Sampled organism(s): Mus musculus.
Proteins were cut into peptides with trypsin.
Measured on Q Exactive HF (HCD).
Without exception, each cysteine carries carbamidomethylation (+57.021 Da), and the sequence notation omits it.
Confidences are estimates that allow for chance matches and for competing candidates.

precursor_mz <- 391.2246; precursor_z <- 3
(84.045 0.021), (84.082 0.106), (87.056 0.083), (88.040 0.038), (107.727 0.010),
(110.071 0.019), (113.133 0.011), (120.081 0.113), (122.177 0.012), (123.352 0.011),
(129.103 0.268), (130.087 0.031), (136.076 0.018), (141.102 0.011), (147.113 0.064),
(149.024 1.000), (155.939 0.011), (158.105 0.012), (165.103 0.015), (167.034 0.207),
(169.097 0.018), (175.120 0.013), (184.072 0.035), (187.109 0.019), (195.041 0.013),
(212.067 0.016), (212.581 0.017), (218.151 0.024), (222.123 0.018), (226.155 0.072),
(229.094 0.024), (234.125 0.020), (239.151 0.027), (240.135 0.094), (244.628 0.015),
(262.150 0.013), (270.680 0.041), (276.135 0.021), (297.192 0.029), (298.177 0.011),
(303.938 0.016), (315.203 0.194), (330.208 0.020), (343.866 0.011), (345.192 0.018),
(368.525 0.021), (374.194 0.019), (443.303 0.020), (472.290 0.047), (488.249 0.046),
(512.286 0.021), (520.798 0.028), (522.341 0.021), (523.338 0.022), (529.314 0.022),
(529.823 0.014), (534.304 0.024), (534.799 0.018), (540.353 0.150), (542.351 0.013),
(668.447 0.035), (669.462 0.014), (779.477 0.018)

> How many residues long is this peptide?
The peptide is 10 residues long.

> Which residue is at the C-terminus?
It is lysine (K).

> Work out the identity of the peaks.
y1	147.113
y2	218.151
y3	315.203
y3^2	158.105
y4	443.303
y5	540.353
y5^2	270.680
y6	668.447
y8^2	472.290
y9^2	529.314
b2	229.094
y1-H2O	129.103
y1-NH3	130.087
y3-H2O	297.192
y3-NH3	298.177
y7-NH3	779.477
y9-NH3^2	520.798
b2-NH3	212.067
a1	87.056
Imm-Q-NH3	84.045
Imm-K-NH3	84.082
Imm-F	120.081

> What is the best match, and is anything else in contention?
NNFQKPKPAK
Est. probability: 99%